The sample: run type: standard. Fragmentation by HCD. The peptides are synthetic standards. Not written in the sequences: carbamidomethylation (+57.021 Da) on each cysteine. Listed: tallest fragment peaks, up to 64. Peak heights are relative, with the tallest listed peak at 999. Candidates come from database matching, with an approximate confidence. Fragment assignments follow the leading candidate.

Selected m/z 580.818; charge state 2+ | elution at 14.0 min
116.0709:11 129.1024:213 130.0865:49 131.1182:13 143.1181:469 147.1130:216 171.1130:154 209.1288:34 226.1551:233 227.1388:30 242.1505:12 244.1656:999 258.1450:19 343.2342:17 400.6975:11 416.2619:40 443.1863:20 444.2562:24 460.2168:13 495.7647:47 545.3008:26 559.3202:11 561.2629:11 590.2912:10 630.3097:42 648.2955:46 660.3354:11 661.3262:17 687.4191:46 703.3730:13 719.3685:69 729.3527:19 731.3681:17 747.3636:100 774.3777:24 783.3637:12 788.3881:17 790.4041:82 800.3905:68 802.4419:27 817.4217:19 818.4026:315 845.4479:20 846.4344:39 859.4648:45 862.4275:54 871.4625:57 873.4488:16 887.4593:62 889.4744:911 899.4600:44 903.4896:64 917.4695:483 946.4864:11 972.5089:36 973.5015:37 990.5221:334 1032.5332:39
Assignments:
mz,ion
147.1130,y1
244.1656,y2
343.2342,y3
687.4191,y6
802.4419,y7
903.4896,y8
990.5221,y9
495.7647,y9++
545.3008,y10++
171.1130,b2
258.1450,b3
731.3681,b7
818.4026,b8
917.4695,b9
129.1024,y1-H2O
130.0865,y1-NH3
226.1551,y2-H2O
227.1388,y2-NH3
972.5089,y9-H2O
973.5015,y9-NH3
800.3905,b8-H2O
400.6975,b8-H2O++
899.4600,b9-H2O
143.1181,a2
703.3730,a7
790.4041,a8
889.4744,a9
444.2562,internal RTSV
460.2168,internal STDR
Candidates:
  AVSTDRTSVPK (prob. 99%)
Modifications: none; Calculated mass: 1159.6197 Da; Share of listed intensity explained: 85%; Backbone bonds with an ion: 9 of 10